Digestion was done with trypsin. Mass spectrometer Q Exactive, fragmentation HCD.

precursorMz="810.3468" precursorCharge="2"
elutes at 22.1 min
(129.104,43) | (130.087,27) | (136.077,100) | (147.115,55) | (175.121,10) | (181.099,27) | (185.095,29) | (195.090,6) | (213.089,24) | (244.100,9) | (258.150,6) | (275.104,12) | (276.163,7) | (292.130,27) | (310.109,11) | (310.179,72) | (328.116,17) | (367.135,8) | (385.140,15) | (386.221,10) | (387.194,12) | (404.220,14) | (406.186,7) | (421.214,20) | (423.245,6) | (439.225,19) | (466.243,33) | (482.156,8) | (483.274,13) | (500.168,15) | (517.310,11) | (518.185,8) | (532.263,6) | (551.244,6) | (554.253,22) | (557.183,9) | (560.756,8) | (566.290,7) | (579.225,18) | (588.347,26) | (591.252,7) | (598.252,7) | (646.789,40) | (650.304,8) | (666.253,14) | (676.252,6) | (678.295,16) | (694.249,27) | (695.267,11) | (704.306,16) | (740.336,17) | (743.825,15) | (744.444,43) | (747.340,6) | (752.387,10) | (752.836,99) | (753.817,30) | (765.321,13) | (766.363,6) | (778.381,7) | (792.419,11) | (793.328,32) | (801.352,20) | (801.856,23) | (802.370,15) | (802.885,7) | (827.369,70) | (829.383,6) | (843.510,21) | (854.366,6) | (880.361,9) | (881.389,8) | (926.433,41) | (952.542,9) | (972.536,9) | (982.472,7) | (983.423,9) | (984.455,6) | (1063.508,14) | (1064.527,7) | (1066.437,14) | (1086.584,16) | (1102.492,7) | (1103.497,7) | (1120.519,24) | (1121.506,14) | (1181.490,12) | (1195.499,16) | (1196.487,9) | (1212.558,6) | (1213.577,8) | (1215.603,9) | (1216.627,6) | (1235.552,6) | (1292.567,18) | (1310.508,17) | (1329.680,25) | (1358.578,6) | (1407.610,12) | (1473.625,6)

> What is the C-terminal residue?
It is lysine (K).

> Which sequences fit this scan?
DPDGDGHVSWDEYK, probability 99%

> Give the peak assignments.
y1-H2O at 129.104 | y1-NH3 at 130.087 | imm Y at 136.077 | y1 at 147.115 | a2 at 185.095 | internal-GH at 195.090 | b2 at 213.089 | b3-H2O at 310.109 | y2 at 310.179 | b3 at 328.116 | b4-H2O at 367.135 | b4 at 385.140 | y3-H2O at 421.214 | y3 at 439.225 | b5-H2O at 482.156 | b5 at 500.168 | y4 at 554.253 | b6 at 557.183 | y9^2 at 560.756 | internal-PDGDGH at 579.225 | y11^2 at 646.789 | a7 at 666.253 | b7 at 694.249 | y12^2 at 704.306 | y5 at 740.336 | y13-H2O^2 at 743.825 | y13^2 at 752.836 | a8 at 765.321 | b8 at 793.328 | y6 at 827.369 | b9 at 880.361 | y7 at 926.433 | y8 at 1063.508 | b10 at 1066.437 | y9-NH3 at 1103.497 | y9 at 1120.519 | y10 at 1235.552 | y11 at 1292.567 | b12 at 1310.508 | y12 at 1407.610

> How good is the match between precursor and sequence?
The error is +15.7 ppm relative to the theoretical m/z of 810.3341.

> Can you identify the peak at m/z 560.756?
The peak at m/z 560.756 comes from y9^2, that is, the last 9 residues (GHVSWDEYK), charge 2+.

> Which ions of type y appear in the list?
y1, y2, y3, y4, y5, y6, y7, y8, y9, y10, y11, y12 and y13.

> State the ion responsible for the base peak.
The ion observed at m/z 136.077 is imm Y. It represents the immonium ion of tyrosine.